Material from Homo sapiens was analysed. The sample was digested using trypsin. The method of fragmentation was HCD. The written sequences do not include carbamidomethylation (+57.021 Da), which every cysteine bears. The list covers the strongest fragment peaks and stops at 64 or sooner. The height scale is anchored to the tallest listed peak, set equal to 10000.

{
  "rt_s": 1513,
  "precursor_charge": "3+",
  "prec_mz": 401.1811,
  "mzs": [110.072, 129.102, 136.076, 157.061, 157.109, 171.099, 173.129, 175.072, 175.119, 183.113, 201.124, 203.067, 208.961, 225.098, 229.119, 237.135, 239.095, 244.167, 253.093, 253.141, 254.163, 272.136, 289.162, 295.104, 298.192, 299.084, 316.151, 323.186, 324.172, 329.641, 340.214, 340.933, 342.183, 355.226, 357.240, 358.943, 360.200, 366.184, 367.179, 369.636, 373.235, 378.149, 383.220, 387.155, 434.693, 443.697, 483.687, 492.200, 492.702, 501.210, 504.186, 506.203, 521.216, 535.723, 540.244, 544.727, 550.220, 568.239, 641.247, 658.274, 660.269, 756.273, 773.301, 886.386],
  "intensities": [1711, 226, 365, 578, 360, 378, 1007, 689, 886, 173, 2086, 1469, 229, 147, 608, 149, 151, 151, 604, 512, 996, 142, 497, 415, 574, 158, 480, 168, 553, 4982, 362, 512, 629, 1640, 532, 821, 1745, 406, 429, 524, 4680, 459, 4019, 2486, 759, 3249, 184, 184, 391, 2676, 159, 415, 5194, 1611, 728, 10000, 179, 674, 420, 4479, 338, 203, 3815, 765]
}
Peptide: ISDLDHCAN[+0.9840]R
Conf.: 99%
Runners-up: none found
Mods: deamidation on N9 | Chemical formula: C47H76N16O19S | Calculated monoisotopic mass: 1200.5193 Da | Cleavages seen: 7 of 9 | Protein match: Tryptophan 5-hydroxylase 1 (TPH1, P17752) | Protein positions: 112-121 | Taxon: Homo sapiens | Neutral mass: 1200.521 Da
Labelled peaks:
mz,ion
110.072,immonium H
157.109,y1-H2O
173.129,a2
175.072,int(SD-CO)
175.119,y1
183.113,b2-H2O
201.124,b2
203.067,int(SD)
225.098,int(DH-CO)
229.119,int(DL)
253.093,int(DH)
272.136,y2-H2O
316.151,b3
329.641,y5++
378.149,y6-H2O++
387.155,y6++
434.693,y7-H2O++
443.697,y7++
492.200,y8-H2O++
492.702,y8-NH3++
501.210,y8++
504.186,y4-NH3
521.216,y4
535.723,y9-H2O++
544.727,y9++
641.247,y5-NH3
658.274,y5
756.273,y6-NH3
773.301,y6
886.386,y7